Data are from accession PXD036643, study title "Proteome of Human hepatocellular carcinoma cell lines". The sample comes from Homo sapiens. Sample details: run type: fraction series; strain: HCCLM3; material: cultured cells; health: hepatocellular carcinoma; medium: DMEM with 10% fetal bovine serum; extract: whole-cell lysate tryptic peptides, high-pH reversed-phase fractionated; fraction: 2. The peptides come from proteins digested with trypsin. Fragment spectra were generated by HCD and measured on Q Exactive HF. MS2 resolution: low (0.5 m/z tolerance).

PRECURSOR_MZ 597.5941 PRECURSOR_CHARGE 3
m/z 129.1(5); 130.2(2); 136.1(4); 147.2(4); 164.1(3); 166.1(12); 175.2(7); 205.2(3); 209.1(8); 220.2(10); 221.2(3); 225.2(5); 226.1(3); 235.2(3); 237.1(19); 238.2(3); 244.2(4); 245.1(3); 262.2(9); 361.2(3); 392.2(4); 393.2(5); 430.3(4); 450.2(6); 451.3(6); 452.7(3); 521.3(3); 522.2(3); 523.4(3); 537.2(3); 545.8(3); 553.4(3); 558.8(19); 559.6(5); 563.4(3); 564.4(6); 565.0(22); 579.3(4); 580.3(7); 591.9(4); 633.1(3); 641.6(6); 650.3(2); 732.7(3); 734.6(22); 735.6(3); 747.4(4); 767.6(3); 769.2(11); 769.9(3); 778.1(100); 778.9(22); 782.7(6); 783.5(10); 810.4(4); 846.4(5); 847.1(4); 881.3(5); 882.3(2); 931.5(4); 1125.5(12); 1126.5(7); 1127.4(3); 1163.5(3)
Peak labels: 175.2: y1, 392.2: y3, 521.3: y4, 650.3: y5, 810.4: y6, 881.3: y7, 1125.5: y9, 563.4: y9(2+), 734.6: y12(2+), 778.1: y13(2+), 846.4: y14(2+), 565.0: y14(3+), 237.1: b2, 558.8: y14-H2O(3+), 220.2: b2-NH3, 209.1: a2, 769.2: y13-H2O(2+) or y13-NH3(2+), 882.3: y7 isotope, 1126.5: y9 isotope
Potential peptides:
1) VHSGERPFAC(cam)EEC(cam)GR [very strong]
Molecular formula: C72H111N25O25S2
Cleavages seen: 10 of 14
Protein's organism: Homo sapiens
Observed mass: 1789.760 Da